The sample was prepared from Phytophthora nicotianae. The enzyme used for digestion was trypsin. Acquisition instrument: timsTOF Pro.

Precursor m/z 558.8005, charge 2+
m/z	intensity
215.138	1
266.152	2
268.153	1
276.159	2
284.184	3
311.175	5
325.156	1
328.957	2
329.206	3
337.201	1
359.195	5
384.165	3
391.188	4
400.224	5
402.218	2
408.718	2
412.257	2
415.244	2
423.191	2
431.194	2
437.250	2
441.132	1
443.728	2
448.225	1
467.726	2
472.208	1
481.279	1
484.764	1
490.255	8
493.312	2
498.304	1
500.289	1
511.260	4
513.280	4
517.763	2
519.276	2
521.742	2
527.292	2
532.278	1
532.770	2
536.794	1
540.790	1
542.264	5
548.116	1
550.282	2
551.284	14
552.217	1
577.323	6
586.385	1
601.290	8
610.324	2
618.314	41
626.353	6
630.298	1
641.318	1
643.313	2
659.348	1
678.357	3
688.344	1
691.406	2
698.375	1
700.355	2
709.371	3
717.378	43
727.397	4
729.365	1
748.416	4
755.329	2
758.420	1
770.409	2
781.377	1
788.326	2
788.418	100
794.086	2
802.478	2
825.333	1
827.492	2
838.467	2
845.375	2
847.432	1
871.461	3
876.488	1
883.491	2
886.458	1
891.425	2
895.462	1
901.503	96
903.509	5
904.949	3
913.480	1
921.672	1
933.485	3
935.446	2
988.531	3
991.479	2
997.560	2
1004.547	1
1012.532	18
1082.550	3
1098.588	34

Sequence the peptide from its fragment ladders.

The precursor m/z of 558.8005 at charge 2+ translates to a neutral mass of 1115.586 Da.

Series: y; read from: C-terminus; start: water plus a proton (19.018):
y2 276.159: +257.141 = maybe E + K, or R + T; order not shown
y3 391.188: +115.029 = D
y4 490.255: +99.067 = V
y5 618.314: +128.059 = Q
y6 717.378: +99.064 = V
y7 788.418: +71.040 = A
y8 901.503: +113.085 = L/I
Last y ion to whole peptide (MH+): 215.09 = maybe N + T, or Q + S; order not shown

The steps fix [gap 215.09]LAVQVD[gap 257.141], where a mass stands for residues that they leave open. Any L could be I.

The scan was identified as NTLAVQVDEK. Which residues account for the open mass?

215.09 = NT (calculated 215.091)
257.141 = EK (calculated 257.138)
Total: 1115.582 Da calculated, 1115.586 Da from the precursor.

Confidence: confident, 99%
Annotation: y2 (276.159) | y3 (391.188) | y4 (490.255) | y5 (618.314) | y6 (717.378) | y6++ (359.195) | y7 (788.418) | y8 (901.503) | b4 (400.224) | y5-NH3 (601.290) | y6-NH3 (700.355) | y7-H2O (770.409) | y8-H2O (883.491) | b3-H2O (311.175) | b5-H2O (481.279) | b6-NH3 (610.324) | prec-NH3++ (550.282) | int(LAVQ) (412.257) | int(QVDE) (472.208)